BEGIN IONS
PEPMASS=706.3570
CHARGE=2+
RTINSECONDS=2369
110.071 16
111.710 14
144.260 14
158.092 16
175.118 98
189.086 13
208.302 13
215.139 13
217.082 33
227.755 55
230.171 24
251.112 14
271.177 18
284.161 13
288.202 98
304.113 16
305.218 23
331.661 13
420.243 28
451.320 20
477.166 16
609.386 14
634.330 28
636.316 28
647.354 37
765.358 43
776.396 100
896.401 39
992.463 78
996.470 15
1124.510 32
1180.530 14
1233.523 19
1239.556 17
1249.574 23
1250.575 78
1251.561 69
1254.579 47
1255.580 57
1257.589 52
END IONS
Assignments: 158.09 (y1-NH3), 175.12 (y1), 189.09 (int. TD-CO), 217.08 (int. TD), 271.18 (y2-NH3), 288.20 (y2), 420.24 (b1), 477.17 (int. TDEM), 636.32 (b3), 647.35 (y5), 765.36 (b4), 776.40 (y6), 896.40 (b5), 992.46 (y8), 1124.51 (b7)
Candidates, best first:
* [+304.2071]-N[+0.9840]TDEMVELR (high)
Modified residues: a TMTpro tag on the N-terminus and deamidation on N1 | Theoretical neutral mass: 1410.6985 Da | Bond coverage: 6 of 8 | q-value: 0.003 | Protein: Heterogeneous nuclear ribonucleoprotein K (HNRNPK, P61978) | Protein's organism: Homo sapiens | Precursor neutral mass: 1410.699 Da

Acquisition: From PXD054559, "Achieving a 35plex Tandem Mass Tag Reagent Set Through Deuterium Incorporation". The biological material was derived from Homo sapiens. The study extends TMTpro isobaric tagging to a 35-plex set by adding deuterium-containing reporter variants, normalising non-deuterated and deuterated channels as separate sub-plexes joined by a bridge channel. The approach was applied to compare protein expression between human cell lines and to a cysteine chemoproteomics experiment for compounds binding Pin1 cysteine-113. Sample details: material: cells. Protein digestion was performed with trypsin. Fragmentation used: HCD.